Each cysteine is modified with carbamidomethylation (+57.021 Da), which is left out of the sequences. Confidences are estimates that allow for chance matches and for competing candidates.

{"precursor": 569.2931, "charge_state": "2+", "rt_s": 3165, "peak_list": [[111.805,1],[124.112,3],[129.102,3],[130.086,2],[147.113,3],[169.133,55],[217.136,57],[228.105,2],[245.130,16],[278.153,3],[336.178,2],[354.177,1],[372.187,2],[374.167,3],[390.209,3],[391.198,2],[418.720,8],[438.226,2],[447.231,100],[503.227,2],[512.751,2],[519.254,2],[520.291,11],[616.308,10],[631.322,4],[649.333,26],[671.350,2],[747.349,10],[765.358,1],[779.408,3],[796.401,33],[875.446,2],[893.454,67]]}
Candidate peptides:
- LMPFEK[+114.0429]MK | secure, 99%
Theoretical neutral mass: 1136.5722 Da
Bonds covered: 7 of 7
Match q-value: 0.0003
Source protein: Thioredoxin binding protein TBP-2/VDUP1 (A0A0F7SEU7)
Protein's organism: Phaffia rhodozyma
Peaks accounted for: 129.102 is y1-H2O | 130.086 is y1-NH3 | 147.113 is y1 | 217.136 is a2 | 245.130 is b2 | 278.153 is y2 | 354.177 is int EK[+114.0429]-H2O | 372.187 is int EK[+114.0429] | 438.226 is y6-H2O²⁺ | 447.231 is y6²⁺ | 503.227 is int EK[+114.0429]M | 512.751 is y7²⁺ | 519.254 is int FEK[+114.0429] | 520.291 is y3 | 616.308 is int PFEK[+114.0429] | 631.322 is y4-H2O | 649.333 is y4 | 747.349 is int PFEK[+114.0429]M | 796.401 is y5 | 875.446 is y6-H2O | 893.454 is y6

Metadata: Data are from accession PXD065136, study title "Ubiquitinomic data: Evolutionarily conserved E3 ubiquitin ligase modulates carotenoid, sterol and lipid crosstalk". Derived from Phaffia rhodozyma. Sample details: strain: CBS 6938; material: cells; time: 12 h culture; extract: K-ε-GG ubiquitin remnant peptide enrichment. The protease here was trypsin. Run on Q Exactive HF-X, fragmented with HCD.